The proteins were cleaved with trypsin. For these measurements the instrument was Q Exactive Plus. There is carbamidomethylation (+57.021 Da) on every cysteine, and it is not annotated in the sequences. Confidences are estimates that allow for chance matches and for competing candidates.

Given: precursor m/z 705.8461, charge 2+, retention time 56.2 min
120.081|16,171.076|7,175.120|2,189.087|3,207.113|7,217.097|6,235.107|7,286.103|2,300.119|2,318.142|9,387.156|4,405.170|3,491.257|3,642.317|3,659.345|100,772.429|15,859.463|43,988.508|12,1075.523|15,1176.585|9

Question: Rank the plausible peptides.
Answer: FSTSQ(deam)SLPASQTR (confident, 99%)

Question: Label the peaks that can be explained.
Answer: immonium F = 120.081, int. ST-H2O = 171.076, y1 = 175.120, int. ST = 189.087, a2 = 207.113, b2-H2O = 217.097, b2 = 235.107, b3-H2O = 318.142, y4 = 491.257, y6-NH3 = 642.317, y6 = 659.345, y7 = 772.429, y8 = 859.463, y9 = 988.508, y11 = 1176.585

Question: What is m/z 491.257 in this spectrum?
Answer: m/z 491.257: y4, the last 4 residues (SQTR), charge 1+.

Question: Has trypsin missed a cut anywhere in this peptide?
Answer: It has none.